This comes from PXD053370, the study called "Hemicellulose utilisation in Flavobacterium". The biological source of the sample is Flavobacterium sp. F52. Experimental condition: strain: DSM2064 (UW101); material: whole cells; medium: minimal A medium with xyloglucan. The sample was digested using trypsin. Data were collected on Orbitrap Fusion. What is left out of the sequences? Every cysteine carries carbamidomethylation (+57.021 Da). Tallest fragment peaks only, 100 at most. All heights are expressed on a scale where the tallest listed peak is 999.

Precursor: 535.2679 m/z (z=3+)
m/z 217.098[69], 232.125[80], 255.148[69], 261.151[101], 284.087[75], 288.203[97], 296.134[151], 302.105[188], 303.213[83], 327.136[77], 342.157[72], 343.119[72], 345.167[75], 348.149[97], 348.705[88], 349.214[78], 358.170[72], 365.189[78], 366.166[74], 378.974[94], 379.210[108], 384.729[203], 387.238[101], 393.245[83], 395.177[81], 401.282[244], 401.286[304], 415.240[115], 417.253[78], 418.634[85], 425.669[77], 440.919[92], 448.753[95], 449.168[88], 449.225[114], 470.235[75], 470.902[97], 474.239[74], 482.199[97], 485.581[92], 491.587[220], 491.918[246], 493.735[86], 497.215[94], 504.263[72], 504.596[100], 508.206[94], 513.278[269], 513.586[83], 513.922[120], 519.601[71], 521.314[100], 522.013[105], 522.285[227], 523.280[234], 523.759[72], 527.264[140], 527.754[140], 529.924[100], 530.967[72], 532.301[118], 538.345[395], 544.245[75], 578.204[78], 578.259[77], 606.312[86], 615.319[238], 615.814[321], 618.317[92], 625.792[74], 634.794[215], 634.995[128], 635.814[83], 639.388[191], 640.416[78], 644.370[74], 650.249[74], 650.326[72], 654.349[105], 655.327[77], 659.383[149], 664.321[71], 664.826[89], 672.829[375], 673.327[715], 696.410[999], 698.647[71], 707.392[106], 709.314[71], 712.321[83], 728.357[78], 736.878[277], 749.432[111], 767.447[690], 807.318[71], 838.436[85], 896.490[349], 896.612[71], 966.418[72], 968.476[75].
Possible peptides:
- MKN[Deamidated]GEFEAGTHILR (0.95)
PTMs: deamidation on N3 | Formula: C69H110N20O22S | Theoretical neutral mass: 1602.7824 Da | Error: -0.3 ppm | Cleavages seen: 11 of 13 | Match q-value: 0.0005 | Neutral mass: 1602.782 Da | Residues whose order the peaks leave open: G4-E5, L13-R14
Fragment ions: y2 at 288.203, y3 at 401.286, y4 at 538.345, y5 at 639.388, y6 at 696.410, y6^2+ at 348.705, y7 at 767.447, y8 at 896.490, y8^2+ at 448.753, y9^2+ at 522.285, y11^2+ at 615.319, y12^2+ at 672.829, y13^2+ at 736.878, y13^3+ at 491.587, y4-17 at 521.314, y7-18 at 749.432, y9-18^2+ at 513.278, y11-18^2+ at 606.312, y12-17^2+ at 664.321, y13-17^2+ at 728.357, int(GTH) at 296.134, int(N[Deamidated]GEF) at 449.168, y13^3+ M+1 at 491.918, y12-17^2+ M+1 at 664.826